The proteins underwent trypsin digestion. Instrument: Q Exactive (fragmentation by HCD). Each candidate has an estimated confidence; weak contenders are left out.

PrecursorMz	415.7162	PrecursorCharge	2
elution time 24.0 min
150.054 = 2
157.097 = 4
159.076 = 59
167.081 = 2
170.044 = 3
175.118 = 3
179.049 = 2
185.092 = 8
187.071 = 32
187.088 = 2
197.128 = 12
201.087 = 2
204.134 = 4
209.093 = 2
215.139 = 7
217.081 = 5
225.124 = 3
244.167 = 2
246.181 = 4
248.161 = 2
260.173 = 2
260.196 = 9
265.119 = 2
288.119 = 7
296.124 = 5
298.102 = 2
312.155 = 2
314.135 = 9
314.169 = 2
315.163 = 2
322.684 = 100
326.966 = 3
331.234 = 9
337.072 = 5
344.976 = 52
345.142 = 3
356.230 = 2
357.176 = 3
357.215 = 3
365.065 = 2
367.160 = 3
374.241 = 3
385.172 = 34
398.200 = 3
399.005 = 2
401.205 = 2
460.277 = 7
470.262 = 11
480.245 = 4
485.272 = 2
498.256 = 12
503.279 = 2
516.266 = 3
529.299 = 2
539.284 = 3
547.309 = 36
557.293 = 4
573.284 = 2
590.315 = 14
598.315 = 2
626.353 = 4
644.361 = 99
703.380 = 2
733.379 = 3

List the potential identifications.
- GEPSEALK: very high

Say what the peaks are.
157.10 int(PS-CO), 159.08 a2, 167.08 int(PS-H2O), 185.09 int(PS), 187.07 b2, 201.09 int(EA), 217.08 int(SE), 260.20 y2, 288.12 int(SEA), 296.12 int(EPS-H2O), 314.14 int(EPS), 314.17 y6-NH3 2+, 322.68 y6 2+, 331.23 y3, 385.17 int(PSEA), 401.21 int(SEAL), 460.28 y4, 498.26 int(PSEAL), 529.30 y5-H2O, 547.31 y5, 626.35 y6-H2O, 644.36 y6

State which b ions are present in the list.
b2.

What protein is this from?
Superoxide dismutase [Fe] (sodB, O67470), residues 95 to 102.